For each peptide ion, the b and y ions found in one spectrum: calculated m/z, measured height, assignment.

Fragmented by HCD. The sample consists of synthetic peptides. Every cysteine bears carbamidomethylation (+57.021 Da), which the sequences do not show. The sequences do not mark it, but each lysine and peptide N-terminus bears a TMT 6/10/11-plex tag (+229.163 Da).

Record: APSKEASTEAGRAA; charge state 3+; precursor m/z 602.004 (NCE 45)
301.207: 1.000 [b1]
445.252: 0.570 [y5]
752.402: 0.520 [y13²⁺]
833.411: 0.350 [y9]
486.300: 0.320 [b5²⁺]
680.380: 0.270 [b9²⁺]
565.335: 0.200 [b7²⁺]
762.374: 0.200 [y8]
374.215: 0.180 [y4]
521.818: 0.180 [b6²⁺]
744.409: 0.180 [b11²⁺]
962.454: 0.180 [y10]
161.092: 0.160 [y2]
675.342: 0.140 [y7]
615.858: 0.130 [b8²⁺]
421.779: 0.120 [b4²⁺]
574.294: 0.080 [y6]
703.875: 0.080 [y12²⁺]
317.193: 0.070 [y3]
485.292: 0.070 [b3]
715.898: 0.070 [b10²⁺]
660.359: 0.050 [y11²⁺]

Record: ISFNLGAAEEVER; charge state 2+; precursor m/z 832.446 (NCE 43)
175.119: 1.000 [y1]
343.254: 0.490 [b1]
430.286: 0.350 [b2]
691.398: 0.350 [b4]
403.230: 0.270 [y3]
532.273: 0.170 [y4]
861.503: 0.150 [b6]
577.355: 0.120 [b3]
1321.638: 0.120 [y12]
304.162: 0.110 [y2]
860.411: 0.100 [y8]
932.540: 0.100 [b7]
804.482: 0.070 [b5]
973.495: 0.060 [y9]
1003.577: 0.050 [b8]
1087.538: 0.050 [y10]
1132.620: 0.050 [b9]
1234.606: 0.050 [y11]
661.315: 0.040 [y5]
732.352: 0.040 [y6]
803.389: 0.040 [y7]
1261.663: 0.030 [b10]
1489.774: 0.020 [b12]

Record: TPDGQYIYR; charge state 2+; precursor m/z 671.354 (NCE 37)
799.410: 1.000 [y6]
1011.489: 0.770 [y8]
331.218: 0.600 [b1]
175.119: 0.460 [y1]
728.378: 0.410 [b5]
891.441: 0.410 [b6]
543.298: 0.380 [b3]
1004.525: 0.140 [b7]
914.437: 0.090 [y7]
338.182: 0.070 [y2]
614.330: 0.060 [y4]
451.266: 0.040 [y3]
600.319: 0.040 [b4]
506.248: 0.030 [y8²⁺]
742.388: 0.020 [y5]

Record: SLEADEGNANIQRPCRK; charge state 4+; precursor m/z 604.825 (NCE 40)
745.393: 1.000 [b5]
559.329: 0.740 [b3]
430.286: 0.390 [b2]
630.366: 0.390 [b4]
557.969: 0.250 [y12³⁺]
317.202: 0.230 [b1]
376.276: 0.230 [y1]
931.457: 0.230 [b7]
771.928: 0.220 [y11²⁺]
514.954: 0.170 [y11³⁺]
395.234: 0.150 [y4²⁺]
686.396: 0.150 [y9²⁺]
836.449: 0.150 [y12²⁺]
874.436: 0.150 [b6]
650.877: 0.120 [y8²⁺]
929.481: 0.120 [y14²⁺]
893.963: 0.100 [y13²⁺]
743.417: 0.090 [y10²⁺]
789.460: 0.090 [y4]
1045.500: 0.090 [b8]
994.003: 0.080 [y15²⁺]
457.933: 0.060 [y9³⁺]
537.314: 0.050 [y6²⁺]
593.856: 0.050 [y7²⁺]
596.311: 0.050 [y13³⁺]
619.990: 0.050 [y14³⁺]
495.947: 0.040 [y10³⁺]
814.416: 0.040 [b13²⁺]
396.240: 0.030 [y7³⁺]
663.004: 0.030 [y15³⁺]
681.008: 0.030 [b16³⁺]
700.699: 0.030 [y16³⁺]
266.692: 0.020 [y2²⁺]
434.254: 0.020 [y8³⁺]
692.407: 0.020 [y3]
942.957: 0.020 [b15²⁺]
1050.545: 0.020 [y16²⁺]
1116.537: 0.020 [b9]
1230.580: 0.020 [b10]
473.284: 0.010 [y5²⁺]

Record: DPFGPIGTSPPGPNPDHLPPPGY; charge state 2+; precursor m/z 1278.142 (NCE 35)
530.261: 1.000 [y5]
433.208: 0.880 [y4]
345.197: 0.350 [b1]
336.155: 0.280 [y3]
1101.578: 0.280 [b9]
956.973: 0.250 [b17²⁺]
856.477: 0.130 [b6]
646.340: 0.120 [b4]
1013.515: 0.120 [b18²⁺]
1014.546: 0.120 [b8]
589.318: 0.090 [b3]
913.498: 0.060 [b7]
1352.705: 0.060 [b12]
1563.800: 0.050 [b14]
1062.042: 0.040 [b19²⁺]
1775.880: 0.040 [b16]
643.345: 0.030 [y6]
1454.706: 0.030 [y14]
1912.939: 0.030 [b17]
239.103: 0.020 [y2]
743.393: 0.020 [b5]
1057.521: 0.020 [y21²⁺]
1198.631: 0.020 [b10]
780.404: 0.010 [y7]
1541.738: 0.010 [y15]

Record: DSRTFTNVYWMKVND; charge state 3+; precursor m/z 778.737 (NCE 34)
526.272: 1.000 [b7²⁺]
657.338: 1.000 [b9²⁺]
575.806: 0.960 [b8²⁺]
345.197: 0.640 [b1]
835.455: 0.640 [y5]
1021.534: 0.560 [y6]
704.414: 0.520 [y4]
750.378: 0.480 [b10²⁺]
995.506: 0.440 [y14²⁺]
1184.597: 0.320 [y7]
836.446: 0.240 [b5]
815.898: 0.200 [b11²⁺]
1051.537: 0.200 [b7]
294.669: 0.160 [b3²⁺]
1150.605: 0.160 [b8]
1313.669: 0.160 [b9]
248.088: 0.120 [y2]
469.251: 0.080 [b6²⁺]
937.494: 0.080 [b6]
994.527: 0.080 [b12²⁺]
1499.748: 0.080 [b10]
432.229: 0.040 [b2]
1283.666: 0.040 [y8]
1397.708: 0.040 [y9]
1630.789: 0.040 [b11]

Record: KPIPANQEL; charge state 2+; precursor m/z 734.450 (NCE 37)
587.428: 1.000 [b1]
540.352: 0.780 [b6²⁺]
604.382: 0.710 [b7²⁺]
797.565: 0.540 [b3]
668.903: 0.510 [b8²⁺]
483.331: 0.400 [b5²⁺]
671.336: 0.280 [y6]
1079.698: 0.150 [b6]
684.481: 0.130 [b2]
965.655: 0.110 [b5]
132.102: 0.090 [y1]
881.473: 0.050 [y8]
447.812: 0.040 [b4²⁺]
389.203: 0.020 [y3]
503.246: 0.020 [y4]
1207.756: 0.020 [b7]
894.618: 0.010 [b4]

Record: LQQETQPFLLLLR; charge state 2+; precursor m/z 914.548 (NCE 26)
343.254: 1.000 [b1]
957.520: 0.830 [b6]
175.119: 0.720 [y1]
471.313: 0.680 [b2]
871.576: 0.650 [y7]
728.414: 0.580 [b4]
1100.683: 0.370 [y9]
1485.842: 0.370 [y12]
599.371: 0.330 [b3]
1357.784: 0.270 [y11]
829.462: 0.240 [b5]
401.287: 0.210 [y3]
1229.725: 0.180 [y10]
999.635: 0.160 [y8]
1653.978: 0.160 [b12]
514.371: 0.150 [y4]
1314.725: 0.150 [b9]
1427.810: 0.140 [b10]
288.203: 0.130 [y2]
1540.894: 0.110 [b11]
1201.641: 0.090 [b8]
627.455: 0.070 [y5]

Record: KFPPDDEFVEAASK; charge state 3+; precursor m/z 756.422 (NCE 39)
579.832: 1.000 [b6²⁺]
644.353: 0.920 [b7²⁺]
522.318: 0.520 [b5²⁺]
605.382: 0.520 [y4]
463.308: 0.510 [y2]
717.887: 0.510 [b8²⁺]
534.345: 0.450 [y3]
734.425: 0.420 [y5]
367.752: 0.340 [b2²⁺]
587.428: 0.340 [b1]
376.276: 0.310 [y1]
767.421: 0.180 [b9²⁺]
833.493: 0.170 [y6]
294.218: 0.160 [b1²⁺]
831.943: 0.130 [b10²⁺]
416.278: 0.100 [b3²⁺]
1158.656: 0.050 [b6]
867.461: 0.040 [b11²⁺]
980.561: 0.040 [y7]
1287.698: 0.040 [b7]
1043.629: 0.030 [b5]
1109.604: 0.030 [y8]
1224.631: 0.030 [y9]
1533.763: 0.020 [y12]
464.805: 0.010 [b4²⁺]
1434.767: 0.010 [b8]
1436.711: 0.010 [y11]

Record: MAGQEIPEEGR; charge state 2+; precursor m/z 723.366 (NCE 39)
746.370: 1.000 [b5]
232.140: 0.640 [y2]
587.278: 0.440 [y5]
859.455: 0.430 [b6]
1085.550: 0.330 [b8]
361.211: 0.300 [b1]
617.328: 0.300 [b4]
175.119: 0.290 [y1]
700.362: 0.290 [y6]
432.248: 0.260 [b2]
361.183: 0.200 [y3]
1014.485: 0.170 [y9]
489.269: 0.140 [b3]
829.405: 0.080 [y7]
1271.614: 0.080 [b10]
1214.592: 0.050 [b9]
957.464: 0.030 [y8]
490.226: 0.020 [y4]

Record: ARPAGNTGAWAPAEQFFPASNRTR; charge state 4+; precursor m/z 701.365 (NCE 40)
641.846: 1.000 [b11²⁺]
606.328: 0.710 [b10²⁺]
513.288: 0.520 [b9²⁺]
801.433: 0.360 [y7]
760.884: 0.350 [y13²⁺]
1025.569: 0.290 [b9]
401.220: 0.230 [y7²⁺]
790.413: 0.210 [b14²⁺]
725.891: 0.200 [b13²⁺]
1282.685: 0.200 [b11]
477.770: 0.170 [b8²⁺]
175.119: 0.160 [y1]
796.402: 0.140 [y14²⁺]
612.318: 0.120 [y10²⁺]
548.288: 0.100 [y9²⁺]
712.357: 0.100 [y12²⁺]
854.442: 0.100 [b15²⁺]
948.501: 0.100 [y8]
474.754: 0.090 [y8²⁺]
1211.648: 0.090 [b10]
889.442: 0.080 [y15²⁺]
676.839: 0.070 [y11²⁺]
954.532: 0.070 [b8]
633.343: 0.060 [y5]
690.373: 0.060 [b12²⁺]
1095.569: 0.060 [y9]
276.167: 0.050 [y2]
704.380: 0.050 [y6]
953.471: 0.050 [y17²⁺]
229.158: 0.030 [b2²⁺]
398.735: 0.030 [b6²⁺]
449.259: 0.030 [b7²⁺]
457.308: 0.030 [b2]
507.592: 0.030 [y13³⁺]
924.961: 0.030 [y16²⁺]
1223.628: 0.030 [y10]
301.207: 0.020 [b1]
432.268: 0.020 [y3]
682.420: 0.020 [b5]
897.510: 0.020 [b7]
927.976: 0.020 [b16²⁺]
1089.527: 0.020 [y20²⁺]
1173.572: 0.020 [y22²⁺]
1423.708: 0.020 [y12]
1579.818: 0.020 [b14]
317.175: 0.010 [y5²⁺]
876.780: 0.010 [b23³⁺]
1003.995: 0.010 [y18²⁺]
1520.760: 0.010 [y13]

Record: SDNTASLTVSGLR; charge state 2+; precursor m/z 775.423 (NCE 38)
175.119: 1.000 [y1]
432.229: 0.990 [b2]
1118.616: 0.880 [y11]
805.389: 0.670 [b6]
718.357: 0.450 [b5]
903.526: 0.320 [y9]
546.272: 0.290 [b3]
647.320: 0.260 [b4]
918.473: 0.260 [b7]
1233.643: 0.260 [y12]
832.489: 0.250 [y8]
1019.521: 0.250 [b8]
317.202: 0.240 [b1]
632.373: 0.230 [y6]
288.203: 0.190 [y2]
531.325: 0.170 [y5]
1004.573: 0.160 [y10]
345.224: 0.120 [y3]